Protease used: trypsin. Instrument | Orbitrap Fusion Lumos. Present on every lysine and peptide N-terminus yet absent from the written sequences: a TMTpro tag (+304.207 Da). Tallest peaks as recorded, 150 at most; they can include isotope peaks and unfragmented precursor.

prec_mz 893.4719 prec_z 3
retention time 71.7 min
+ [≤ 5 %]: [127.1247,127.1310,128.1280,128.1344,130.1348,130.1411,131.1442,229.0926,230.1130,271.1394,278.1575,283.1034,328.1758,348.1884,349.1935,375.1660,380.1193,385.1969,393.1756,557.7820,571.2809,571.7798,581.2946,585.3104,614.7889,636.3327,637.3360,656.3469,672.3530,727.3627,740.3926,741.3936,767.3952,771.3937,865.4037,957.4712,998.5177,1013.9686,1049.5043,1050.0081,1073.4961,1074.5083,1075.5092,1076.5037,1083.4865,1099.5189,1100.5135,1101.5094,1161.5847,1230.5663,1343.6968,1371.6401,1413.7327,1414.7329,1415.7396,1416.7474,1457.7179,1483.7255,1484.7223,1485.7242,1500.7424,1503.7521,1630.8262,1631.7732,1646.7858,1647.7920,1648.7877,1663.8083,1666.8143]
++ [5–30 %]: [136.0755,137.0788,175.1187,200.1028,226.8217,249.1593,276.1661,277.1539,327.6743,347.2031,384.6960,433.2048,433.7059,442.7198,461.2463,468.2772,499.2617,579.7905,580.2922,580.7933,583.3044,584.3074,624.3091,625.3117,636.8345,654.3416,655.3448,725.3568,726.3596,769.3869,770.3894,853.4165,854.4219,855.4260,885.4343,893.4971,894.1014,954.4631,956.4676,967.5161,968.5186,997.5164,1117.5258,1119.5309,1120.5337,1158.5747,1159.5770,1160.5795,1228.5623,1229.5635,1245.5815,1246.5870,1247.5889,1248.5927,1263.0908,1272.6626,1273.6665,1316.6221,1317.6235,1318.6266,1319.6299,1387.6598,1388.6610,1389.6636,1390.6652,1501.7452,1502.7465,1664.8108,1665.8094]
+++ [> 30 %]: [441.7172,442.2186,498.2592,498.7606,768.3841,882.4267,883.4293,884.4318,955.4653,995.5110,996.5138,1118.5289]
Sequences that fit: unassigned